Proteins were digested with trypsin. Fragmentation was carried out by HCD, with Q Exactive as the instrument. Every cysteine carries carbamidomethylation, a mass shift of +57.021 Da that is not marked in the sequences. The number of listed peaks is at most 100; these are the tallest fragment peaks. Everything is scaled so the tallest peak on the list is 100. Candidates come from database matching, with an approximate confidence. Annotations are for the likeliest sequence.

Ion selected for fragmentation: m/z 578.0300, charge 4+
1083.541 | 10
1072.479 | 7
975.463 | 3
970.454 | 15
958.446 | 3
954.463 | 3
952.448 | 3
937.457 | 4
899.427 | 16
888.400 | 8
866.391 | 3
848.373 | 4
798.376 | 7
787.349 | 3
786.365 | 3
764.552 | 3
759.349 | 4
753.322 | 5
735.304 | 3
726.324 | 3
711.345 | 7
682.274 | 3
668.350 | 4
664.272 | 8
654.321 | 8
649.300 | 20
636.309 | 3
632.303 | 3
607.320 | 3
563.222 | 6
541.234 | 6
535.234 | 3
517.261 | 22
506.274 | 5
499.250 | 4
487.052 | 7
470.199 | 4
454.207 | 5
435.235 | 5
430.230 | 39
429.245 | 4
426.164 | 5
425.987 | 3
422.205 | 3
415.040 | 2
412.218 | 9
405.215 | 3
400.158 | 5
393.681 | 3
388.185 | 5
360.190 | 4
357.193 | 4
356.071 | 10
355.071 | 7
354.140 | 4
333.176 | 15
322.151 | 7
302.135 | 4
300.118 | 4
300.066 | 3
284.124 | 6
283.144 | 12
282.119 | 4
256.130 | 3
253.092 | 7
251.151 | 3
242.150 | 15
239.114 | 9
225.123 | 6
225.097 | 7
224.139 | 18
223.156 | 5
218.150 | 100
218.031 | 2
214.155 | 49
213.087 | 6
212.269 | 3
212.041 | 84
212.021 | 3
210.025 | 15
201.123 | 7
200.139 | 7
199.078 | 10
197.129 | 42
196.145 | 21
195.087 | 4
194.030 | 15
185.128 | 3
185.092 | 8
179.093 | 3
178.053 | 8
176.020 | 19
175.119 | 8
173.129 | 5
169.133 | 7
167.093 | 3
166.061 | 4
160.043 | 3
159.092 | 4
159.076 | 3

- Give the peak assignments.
  218.150 [y2], 214.155 [a2], 430.230 [y4], 517.261 [y5], 649.300 [b5-H2O], 224.139 [b2-H2O], 899.427 [y9], 970.454 [y10], 242.150 [b2], 333.176 [y3], 1083.541 [y11], 239.114 [int HT], 412.218 [y4-H2O], 654.321 [y6], 185.092 [int PS], 888.400 [b7-NH3], 1072.479 [b9-NH3], 225.097 [int SH], 711.345 [y7], 253.092 [int DH], 201.123 [y2-NH3], 322.151 [int PSH], 200.139 [y2-H2O], 798.376 [y8], 284.124 [int PN(+0.98)A], 225.123 [b2-NH3], 213.087 [int PN(+0.98)], 563.222 [int YFDH], 388.185 [b3-NH3], 435.235 [int PSHL], 426.164 [int YFD], 506.274 [int PSHLA], 223.156 [int HL-CO], 499.250 [y5-H2O], 354.140 [int DHT], 195.087 [int GH], 282.119 [int SGH], 300.118 [int SPN(+0.98)], 167.093 [y3^2+], 405.215 [b3], 251.151 [int HL], 786.365 [b6-H2O], 393.681 [b6-H2O^2+], 185.128 [int LA], 952.448 [y10-H2O], 607.320 [int PSHLAT], 636.309 [y6-H2O], 787.349 [b6-NH3]

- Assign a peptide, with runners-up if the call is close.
  QLYFDHTPSHLATSGHSPN(+0.98)AK 0.99

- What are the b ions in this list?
  b2 and b3.

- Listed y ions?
  y2, y3, y4, y5, y6, y7, y8, y9, y10 and y11.

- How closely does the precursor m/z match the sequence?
  A theoretical m/z of 578.0291 puts the error at +1.6 ppm.

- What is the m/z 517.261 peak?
  Identity of m/z 517.261: y5 - the last 5 residues (SPNAK), charge 1+.